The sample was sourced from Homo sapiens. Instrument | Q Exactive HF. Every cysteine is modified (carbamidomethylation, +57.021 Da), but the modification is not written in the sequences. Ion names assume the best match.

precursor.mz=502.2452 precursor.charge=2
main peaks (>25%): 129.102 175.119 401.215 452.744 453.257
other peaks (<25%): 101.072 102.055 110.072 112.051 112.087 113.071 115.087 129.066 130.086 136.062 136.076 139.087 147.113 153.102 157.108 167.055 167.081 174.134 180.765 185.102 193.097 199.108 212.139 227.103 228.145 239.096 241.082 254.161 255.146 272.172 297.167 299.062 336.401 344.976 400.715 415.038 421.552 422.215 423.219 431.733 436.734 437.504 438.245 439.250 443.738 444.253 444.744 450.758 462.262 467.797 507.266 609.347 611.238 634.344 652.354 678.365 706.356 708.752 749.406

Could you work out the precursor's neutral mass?
Evaluating 2 × (m/z − 1.00728) gives 1002.476 Da.

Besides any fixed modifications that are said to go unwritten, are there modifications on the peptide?
Yes, modified as follows: phosphorylation on S3.

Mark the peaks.
175.119 [y1 +R], 272.172 [y2 +P], 609.347 [y5 +LSH], 228.145 [b2 +RA], 157.108 [y1-H2O], 254.161 [y2-H2O], 255.146 [y2-NH3], 678.365 [y6-H3PO4], 749.406 [y7-H3PO4], 297.167 [b3-H3PO4], 634.344 [b6-H3PO4], 453.257 [parent-H3PO4++], 110.072 [Imm-H], 112.087 [Imm-R-NH3]

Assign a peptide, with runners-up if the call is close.
RAS(ph)LSHPR [0.95]

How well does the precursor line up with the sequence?
Error -0.2 ppm vs. calculated m/z 502.2453.

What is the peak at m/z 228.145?
The peak at m/z 228.145 belongs to b2, i.e. the first 2 residues (RA), charge 1+.

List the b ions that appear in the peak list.
b2.

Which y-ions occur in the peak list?
y1, y2 and y5.